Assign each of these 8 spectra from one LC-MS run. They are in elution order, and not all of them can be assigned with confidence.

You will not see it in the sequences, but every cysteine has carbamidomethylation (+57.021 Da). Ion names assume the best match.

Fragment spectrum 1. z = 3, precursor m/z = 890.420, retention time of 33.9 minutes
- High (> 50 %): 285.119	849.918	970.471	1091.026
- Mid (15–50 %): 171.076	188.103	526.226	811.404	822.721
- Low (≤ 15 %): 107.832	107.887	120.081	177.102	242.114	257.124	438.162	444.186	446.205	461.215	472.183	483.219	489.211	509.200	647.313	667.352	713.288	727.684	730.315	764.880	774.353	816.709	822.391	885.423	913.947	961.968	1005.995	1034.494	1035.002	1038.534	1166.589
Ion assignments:
667.35 y7
811.40 y9 +GS
1038.53 y12 +GAV
1166.59 y13 +Q
764.88 y17++
849.92 y19++ +P[+15.9949]G
913.95 y21++ +GA
970.47 y22++ +P[+15.9949]
1006.00 y23++ +A
1034.49 y24++ +G
1091.03 y25++ +P[+15.9949]
822.39 y28+++ +P[+15.9949]GN
489.21 b5
730.32 b8 +P[+15.9949]GA
961.97 y22-NH3++
472.18 b5-NH3
713.29 b8-NH3
177.10 a2
461.22 a5
171.08 internal P[+15.9949]G
242.11 internal P[+15.9949]GA
257.12 internal QGA
285.12 internal P[+15.9949]GN
483.22 internal P[+15.9949]GAP[+15.9949]GA
526.23 internal P[+15.9949]GNP[+15.9949]GA
120.08 F immonium
822.72 y28+++ isotope
1035.00 y24++ isotope
ID: GFP[+15.9949]GNP[+15.9949]GAP[+15.9949]GAP[+15.9949]GPAGHQGAVGSP[+15.9949]GPAGPR
How sure: 30%

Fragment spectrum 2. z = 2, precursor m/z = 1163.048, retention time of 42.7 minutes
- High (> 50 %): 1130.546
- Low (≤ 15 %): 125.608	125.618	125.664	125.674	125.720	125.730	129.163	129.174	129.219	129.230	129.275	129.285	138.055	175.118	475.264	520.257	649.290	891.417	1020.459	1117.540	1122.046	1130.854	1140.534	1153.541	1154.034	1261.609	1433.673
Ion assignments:
175.12 y1 +R
475.26 y4 +TQA
1433.67 y13
520.26 b4
649.29 b5 +E
891.42 b7 +LE
1020.46 b8 +E
1261.61 b10 +QL
1130.55 prec-CH4SO++
1153.54 prec-H2O++
1154.03 prec-NH3++
ID: AYREELEEQLGPM[+15.9949]ASETQAR picked at isotope +1
How sure: 70%
Close rivals: AYREELEEQLGP[+15.9949]MASETQAR picked at isotope +1 [20%]
From protein: Apolipoprotein E (NOP53, A0ABI7Y5R7)

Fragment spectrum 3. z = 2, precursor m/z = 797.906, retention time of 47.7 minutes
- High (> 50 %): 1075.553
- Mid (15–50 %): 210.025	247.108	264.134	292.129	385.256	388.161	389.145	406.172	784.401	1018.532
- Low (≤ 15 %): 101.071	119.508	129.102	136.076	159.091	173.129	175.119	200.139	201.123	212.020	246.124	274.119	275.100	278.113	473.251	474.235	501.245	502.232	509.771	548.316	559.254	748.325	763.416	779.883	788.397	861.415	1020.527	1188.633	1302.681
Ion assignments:
175.12 y1 +R
385.26 y3 +PL
548.32 y4 +Y
763.42 y6 +SQ
1018.53 y9 +PSA
509.77 y9++
1075.55 y10 +G
1188.63 y11 +I
1302.68 y12 +N
292.13 b2 +QY
406.17 b3 +N
274.12 b2-H2O
275.10 b2-NH3
388.16 b3-H2O
389.15 b3-NH3
501.25 b4-H2O
502.23 b4-NH3
559.25 b5-NH3
101.07 a1
264.13 a2
788.40 prec-H2O++
278.11 internal YN
136.08 Y immonium
ID: QYNIGPSASQYPLR picked at isotope +1
How sure: 99%
Cleavages seen: 8 of 13 | From protein: Fibronectin (FN1, A0ABI7ZUC0) | Stretches of unproven order: Q1-Y2, P6-A8, S9-Q10, P12-L13

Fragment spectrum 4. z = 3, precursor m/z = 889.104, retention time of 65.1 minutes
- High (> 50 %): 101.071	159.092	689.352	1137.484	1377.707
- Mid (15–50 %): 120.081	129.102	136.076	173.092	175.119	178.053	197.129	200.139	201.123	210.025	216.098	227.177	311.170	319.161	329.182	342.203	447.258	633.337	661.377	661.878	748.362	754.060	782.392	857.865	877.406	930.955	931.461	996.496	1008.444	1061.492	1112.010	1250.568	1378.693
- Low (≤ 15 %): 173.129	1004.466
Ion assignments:
319.16 y3 +GDK
447.26 y4 +K
633.34 y5 +W
748.36 y6 +D
877.41 y7 +E
1008.44 y8 +M
1137.48 y9 +E
1250.57 y10 +I
930.96 y16++
1004.47 y17++ +M[+15.9949]
1061.49 y18++ +N
1112.01 y19++ +T
201.12 b2 +IS
329.18 b3 +Q
129.10 y1-H2O
311.17 b3-H2O
173.13 a2
101.07 Q immonium
159.09 W immonium
931.46 y16++ isotope
ID: ISQLTNM[+15.9949]GPTELLIEMEDWKGDK picked at isotope +1
How sure: 98%
Cleavages seen: 14 of 22 | From protein: Fibrinogen beta chain (FGB, A0ABI7Z0Z5) | Stretches of unproven order: I1-S2, G8-L13, G21-K23

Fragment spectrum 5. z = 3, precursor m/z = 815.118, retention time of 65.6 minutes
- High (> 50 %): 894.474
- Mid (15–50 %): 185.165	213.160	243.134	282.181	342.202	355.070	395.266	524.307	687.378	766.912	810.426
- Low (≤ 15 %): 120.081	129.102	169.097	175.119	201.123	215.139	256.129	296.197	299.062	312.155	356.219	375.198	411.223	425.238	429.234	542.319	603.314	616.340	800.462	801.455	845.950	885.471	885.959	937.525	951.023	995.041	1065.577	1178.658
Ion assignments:
175.12 y1 +R
375.20 y3 +AE
616.34 y6 +GAI
687.38 y7 +A
800.46 y8 +L
937.53 y9 +H
1065.58 y10 +Q
1178.66 y11 +I
766.91 y14++ +PEQ
810.43 y15++ +S
845.95 y16++ +A
894.47 y17++ +P
951.02 y18++ +I
213.16 b2 +VL
342.20 b3 +E
542.32 b5 +LS
885.47 y17-H2O++
885.96 y17-NH3++
524.31 b5-H2O
185.17 a2
169.10 internal PA
201.12 internal LS
215.14 internal LE-CO
243.13 internal LE
256.13 internal PAS
282.18 internal IPA
356.22 internal LEL
ID: VLELSIPASPEQIQHLAGAIAER picked at isotope +1
How sure: 95%
Cleavages seen: 15 of 22 | From protein: Laminin subunit beta 2 (LAMB2, A0ABI8ASV9) | Stretches of unproven order: V1-L2, L4-S5, P10-Q12, G18-I20, A21-E22

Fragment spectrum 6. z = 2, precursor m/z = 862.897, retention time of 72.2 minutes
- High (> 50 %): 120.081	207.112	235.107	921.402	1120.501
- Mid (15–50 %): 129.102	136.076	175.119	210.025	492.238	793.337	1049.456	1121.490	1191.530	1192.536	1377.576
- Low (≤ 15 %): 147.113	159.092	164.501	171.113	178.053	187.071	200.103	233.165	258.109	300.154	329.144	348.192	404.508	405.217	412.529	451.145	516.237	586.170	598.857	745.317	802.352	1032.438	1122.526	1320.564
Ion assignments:
175.12 y1 +R
492.24 y3 +MW
793.34 y5 +WD
921.40 y7 +GA
1049.46 y8 +Q
1120.50 y9 +A
1191.53 y10 +A
1320.56 y11 +E
1377.58 y12 +G
235.11 b2 +SF
348.19 b3 +L
405.22 b4 +G
1032.44 y8-NH3
516.24 b5-H2O
207.11 a2
171.11 internal LG
187.07 internal GE
200.10 internal AQ
258.11 internal GEA
300.15 internal LGE
329.14 internal GEAA
120.08 F immonium
159.09 W immonium
1192.54 y10 isotope
ID: SFLGEAAQGAWDMWR
How sure: 99%
Cleavages seen: 10 of 14 | Stretches of unproven order: S1-F2, G9-A10, W11-D12, M13-W14

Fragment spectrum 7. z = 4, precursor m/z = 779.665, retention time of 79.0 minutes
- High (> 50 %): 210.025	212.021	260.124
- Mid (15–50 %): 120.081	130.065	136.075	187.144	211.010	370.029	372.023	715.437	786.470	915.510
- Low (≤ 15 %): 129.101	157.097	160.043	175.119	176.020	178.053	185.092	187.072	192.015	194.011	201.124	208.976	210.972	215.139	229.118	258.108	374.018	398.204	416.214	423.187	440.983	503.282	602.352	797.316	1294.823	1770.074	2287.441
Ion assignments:
503.28 y4
602.35 y5 +V
715.44 y6 +I
786.47 y7 +A
915.51 y8 +E
215.14 b2 +TL
416.21 b4 +NS
129.10 y1-H2O
398.20 b4-H2O
187.14 a2
ID: TLNSISTSTDAASVVHSTDLVVEAIVENLK picked at isotope +2
How sure: 60%

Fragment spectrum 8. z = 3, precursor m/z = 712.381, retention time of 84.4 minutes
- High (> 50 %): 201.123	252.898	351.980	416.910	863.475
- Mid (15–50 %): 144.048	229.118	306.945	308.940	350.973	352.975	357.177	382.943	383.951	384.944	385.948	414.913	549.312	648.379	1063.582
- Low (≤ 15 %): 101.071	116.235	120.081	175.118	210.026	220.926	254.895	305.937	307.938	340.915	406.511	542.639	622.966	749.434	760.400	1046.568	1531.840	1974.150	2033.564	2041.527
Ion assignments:
175.12 y1 +R
549.31 y4 +INF
648.38 y5 +V
749.43 y6 +T
863.48 y7 +N
1063.58 y9 +TV
229.12 b2 +DI
357.18 b3 +Q
1046.57 y9-NH3
1531.84 y13-H2O
201.12 a2
101.07 Q immonium
120.08 F immonium
ID: DIQLDLEMITVNTVINFR picked at isotope +1
How sure: 90%
Cleavages seen: 8 of 17 | From protein: EGF-like domain-containing protein (FBLN5, A0ABI7XU86) | Stretches of unproven order: D1-I2, L4-I9, T10-V11, I15-F17

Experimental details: The biological source of the sample is Felis catus. AA amyloid fibrils were extracted post-mortem from the kidney of a domestic short hair cat that died of renal failure in a shelter with high AA amyloidosis prevalence. The fibril extract was analysed by cryo-EM for structure and by LC-MS/MS to identify the fibril protein (serum amyloid A). There is a single proteomics run and no comparison groups. Kidney amyloid fibrils extracted by collagenase digestion, Tris-EDTA homogenisation and water extraction; urea/DTT solubilised, alkylated, trypsin digested, C18 cleanup; nanoLC C18 70 min gradient, Q Exactive positive mode, top-10 HCD DDA. Recorded for this sample: strain: domestic short hair; material: kidney; health: AA amyloidosis with renal failure; setting: animal shelter. Protein digestion was performed with trypsin. Note that the data were acquired on Q Exactive with HCD fragmentation.